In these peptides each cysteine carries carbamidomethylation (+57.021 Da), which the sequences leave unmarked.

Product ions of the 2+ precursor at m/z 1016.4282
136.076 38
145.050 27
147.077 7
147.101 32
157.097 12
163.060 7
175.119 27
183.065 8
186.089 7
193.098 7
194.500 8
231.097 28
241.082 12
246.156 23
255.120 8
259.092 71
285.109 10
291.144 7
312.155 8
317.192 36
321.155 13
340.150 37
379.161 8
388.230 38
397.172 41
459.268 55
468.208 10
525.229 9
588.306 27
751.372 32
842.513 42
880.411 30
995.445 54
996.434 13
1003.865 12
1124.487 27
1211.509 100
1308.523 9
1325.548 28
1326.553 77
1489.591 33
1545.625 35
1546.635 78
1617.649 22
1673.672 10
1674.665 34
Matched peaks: 1211.509 (y11) | 1546.635 (y14) | 1326.553 (y12) | 259.092 (b2) | 459.268 (y5) | 995.445 (y9) | 397.172 (b4-H2O) | 136.076 (immonium Y) | 388.230 (y4) | 340.150 (b3-H2O) | 317.192 (y3) | 1674.665 (y16) | 1489.591 (y13) | 751.372 (y7) | 880.411 (y8) | 231.097 (a2) | 1124.487 (y10) | 175.119 (y1) | 588.306 (y6) | 246.156 (y2) | 1617.649 (y15) | 157.097 (VG internal) | 241.082 (b2-H2O) | 468.208 (b5-H2O) | 1308.523 (y12-H2O) | 525.229 (b6-H2O) | 186.089 (GAG internal)
Rank 1: EEVGAGYN(deam)SEDEYEAAAAR
Assignment confidence: high, 98%
Formula: C84H122N22O37
Calculated mass: 2030.8341 Da
Mass error: +3.8 ppm
Share of listed intensity explained: 77%
Bonds covered: 17 of 18
Protein match: OTU domain-containing protein 5 (OTUD5, Q96G74)

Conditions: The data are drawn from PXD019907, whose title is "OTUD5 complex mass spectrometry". Organism(s): Homo sapiens. Sample conditions: strain: Hep3B; material: nuclear extract; genotype: stable Flag-OTUD5 overexpression; treatment: bait: Flag-OTUD5; medium: DMEM with 10% FBS; extract: anti-Flag M2 immunoprecipitation. For digestion, trypsin was used. These are HCD spectra acquired on Q Exactive HF.